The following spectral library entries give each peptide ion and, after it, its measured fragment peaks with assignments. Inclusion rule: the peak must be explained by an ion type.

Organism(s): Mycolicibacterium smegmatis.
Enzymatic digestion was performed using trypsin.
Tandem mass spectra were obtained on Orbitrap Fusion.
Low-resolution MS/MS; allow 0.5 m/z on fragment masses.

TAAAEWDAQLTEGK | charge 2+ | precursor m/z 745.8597
173.08 [999] = b2
244.18 [754] = b3
129.14 [668] = y1-18
1047.56 [564] = y9
159.09 [550] = imm. W
315.14 [527] = b4
547.23 [435] = y5
861.51 [383] = y8
145.09 [342] = a2
204.24 [339] = y2
187.07 [239] = y2-17
434.17 [219] = y4
1247.63 [210] = y11
216.13 [193] = a3
1176.57 [190] = y10
Conf.: 99%

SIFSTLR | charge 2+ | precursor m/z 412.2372
173.14 [999] = a2
623.38 [561] = y5
476.31 [190] = y4
175.09 [186] = y1
624.42 [147] = y5 M+1
120.22 [87] = imm. F
271.14 [65] = y2-17
201.15 [63] = b2
606.34 [55] = y5-17
158.15 [54] = y1-17
605.39 [53] = y5-18
389.26 [46] = y3
288.29 [41] = y2
477.29 [34] = y4 M+1
372.25 [26] = y3-17
459.26 [25] = y4-17
Conf.: 99%

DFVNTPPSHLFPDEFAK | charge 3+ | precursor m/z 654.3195
235.05 [999] = a2
693.17 [935] = y12^2
263.13 [484] = b2
706.31 [252] = y6
147.06 [226] = y1
130.07 [174] = y1-17
129.11 [154] = y1-18
853.34 [141] = y7
120.20 [122] = imm. F
707.22 [100] = y6 M+1
609.28 [97] = y5
494.30 [82] = y4
1287.78 [74] = y11
Conf.: 99%

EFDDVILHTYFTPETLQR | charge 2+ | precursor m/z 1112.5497
1255.60 [999] = y10
175.13 [925] = y1
489.17 [824] = b4-18
1154.61 [823] = y9
1256.70 [589] = y10 M+1
606.14 [571] = b5
743.40 [544] = y6
1103.73 [505] = prec-18^2
991.47 [500] = y8
859.49 [479] = y14^2
374.12 [412] = b3-18
1392.77 [397] = y11
136.04 [369] = imm. Y
517.25 [339] = y4
850.31 [290] = y14-18^2
844.44 [290] = y7
Conf.: 99%

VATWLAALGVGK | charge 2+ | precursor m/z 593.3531
615.41 [999] = y7
728.44 [922] = y8
285.07 [851] = y3-18
159.11 [659] = imm. W
360.18 [557] = y4
171.17 [519] = b2
143.12 [434] = a2
544.36 [432] = y6
204.13 [373] = y2
272.13 [370] = b3
473.29 [361] = y5
130.11 [317] = y1-17
129.11 [311] = y1-18
303.13 [292] = y3
187.08 [265] = y2-17
914.59 [239] = y9
616.38 [208] = y7 M+1
1015.61 [204] = y10
729.44 [180] = y8 M+1
147.10 [144] = y1
499.34 [116] = y10-18^2
915.58 [114] = y9 M+1
710.42 [111] = y8-18
545.40 [110] = y6 M+1
Conf.: 99%